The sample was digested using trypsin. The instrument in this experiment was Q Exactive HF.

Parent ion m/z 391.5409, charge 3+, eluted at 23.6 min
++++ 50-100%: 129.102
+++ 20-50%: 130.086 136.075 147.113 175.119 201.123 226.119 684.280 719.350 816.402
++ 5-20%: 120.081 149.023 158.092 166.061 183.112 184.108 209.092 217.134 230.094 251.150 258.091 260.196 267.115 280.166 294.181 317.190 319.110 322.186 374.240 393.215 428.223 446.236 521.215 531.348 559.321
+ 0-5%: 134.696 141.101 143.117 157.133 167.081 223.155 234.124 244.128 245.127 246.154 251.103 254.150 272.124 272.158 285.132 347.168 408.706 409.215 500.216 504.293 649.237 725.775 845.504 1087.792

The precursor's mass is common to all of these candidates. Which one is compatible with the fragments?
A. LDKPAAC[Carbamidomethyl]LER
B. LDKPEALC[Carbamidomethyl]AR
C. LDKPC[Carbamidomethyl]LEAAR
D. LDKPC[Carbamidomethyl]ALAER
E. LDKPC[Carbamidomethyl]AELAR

Choice C, LDKPC[Carbamidomethyl]LEAAR. Matching the b and y ions to the spectrum gives 4 for A, 5 for B, 9 for C, 6 for D and 7 for E.

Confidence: 0.99
Ions assigned:
y1-NH3 158.092
y1 175.119
a2 201.123
y2 246.154
int(EAA) 272.124
y5 2+ 280.166
y3 317.190
y7 2+ 408.706
y4-H2O 428.223
y4 446.236
int(PC[Carbamidomethyl]LE) 500.216
y5 559.321
y6 719.350
y7 816.402